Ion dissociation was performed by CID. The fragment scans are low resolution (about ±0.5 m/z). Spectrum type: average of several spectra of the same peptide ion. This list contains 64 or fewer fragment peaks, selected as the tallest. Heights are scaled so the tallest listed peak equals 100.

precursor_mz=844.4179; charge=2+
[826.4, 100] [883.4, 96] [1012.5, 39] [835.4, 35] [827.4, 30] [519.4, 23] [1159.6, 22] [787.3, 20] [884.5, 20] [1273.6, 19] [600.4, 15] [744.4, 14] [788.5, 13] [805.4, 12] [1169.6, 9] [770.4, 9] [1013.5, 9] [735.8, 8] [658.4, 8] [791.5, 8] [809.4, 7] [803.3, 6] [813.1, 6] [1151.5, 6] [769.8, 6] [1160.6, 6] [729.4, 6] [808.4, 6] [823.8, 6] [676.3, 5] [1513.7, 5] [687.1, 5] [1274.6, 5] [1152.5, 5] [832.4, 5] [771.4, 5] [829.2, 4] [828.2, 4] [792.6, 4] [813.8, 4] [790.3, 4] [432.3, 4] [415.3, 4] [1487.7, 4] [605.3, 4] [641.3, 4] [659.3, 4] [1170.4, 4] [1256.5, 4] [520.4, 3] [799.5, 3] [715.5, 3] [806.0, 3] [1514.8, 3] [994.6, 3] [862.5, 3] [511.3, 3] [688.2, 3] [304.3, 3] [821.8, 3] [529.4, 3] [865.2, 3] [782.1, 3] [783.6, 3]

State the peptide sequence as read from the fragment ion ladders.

Since the precursor at m/z 844.4179 has charge 2+, its neutral mass is 1686.821 Da.

Reading from the C-terminal end, the y series starts at water plus a proton (19.018):
y2 304.3: +285.3 = a gap that could be E + R, or V + W
y3 432.3: +128.0 = K/Q
y4 519.4: +87.1 = S
y6 729.4: +210.0 = a gap that could be L/I + P
y7 826.4: +97.0 = P
y8 883.4: +57.0 = G
y9 1012.5: +129.1 = E
y10 1159.6: +147.1 = F
y11 1273.6: +114.0 = N
y13 1487.7: +214.1 = a gap that could be D + V, or L/I + T
Gap between the last y ion and the whole peptide (MH+): 200.1 = a gap that could be A + E, or C + P, or L/I + S, or T + V

The b series is read from the N-terminus and starts from a proton (1.007):
b? 415.3: +414.3 = a stretch that the mass alone does not identify
b? 529.4: +114.1 = N
b? 676.3: +146.9 = F
b? 805.4: +129.1 = E
b? 862.5: +57.1 = G
b? 1169.6: +307.1 = a stretch that the mass alone does not identify
b? 1513.7: +344.1 = a stretch that the mass alone does not identify
Going from the last b ion to the whole peptide (MH+ minus water): 156.1 = R

From b 1513.7, y 304.3 and the neutral mass: 129.2 = E

Result: <200.1><214.1>NFEGP<210.0>S(K/Q)ER, incomplete where a mass is shown.

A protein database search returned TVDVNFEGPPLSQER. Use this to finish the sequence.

200.1 = TV (calculated 200.116)
214.1 = DV (calculated 214.095)
210.0 = PL (calculated 210.137)
Total: 1686.821 Da calculated, 1686.821 Da from the precursor.

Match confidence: 99%
Interpreted peaks: 304.3: y2, 415.3: b4, 432.3: y3, 511.3: b5-18, 519.4: y4, 520.4: y4 M+1, 529.4: b5, 658.4: b6-18, 676.3: b6, 729.4: y6, 744.4: y13^2, 787.3: b7-18, 805.4: b7, 808.4: y7-18, 809.4: y7-17, 826.4: y7, 827.4: y7 M+1, 835.4: p-18^2, 862.5: b8, 883.4: y8, 884.5: y8 M+1, 994.6: y9-18, 1012.5: y9, 1013.5: y9 M+1, 1151.5: b11-18, 1159.6: y10, 1160.6: y10 M+1, 1169.6: b11, 1170.4: b11 M+1, 1273.6: y11, 1274.6: y11 M+1, 1487.7: y13, 1513.7: b14, 1514.8: b14 M+1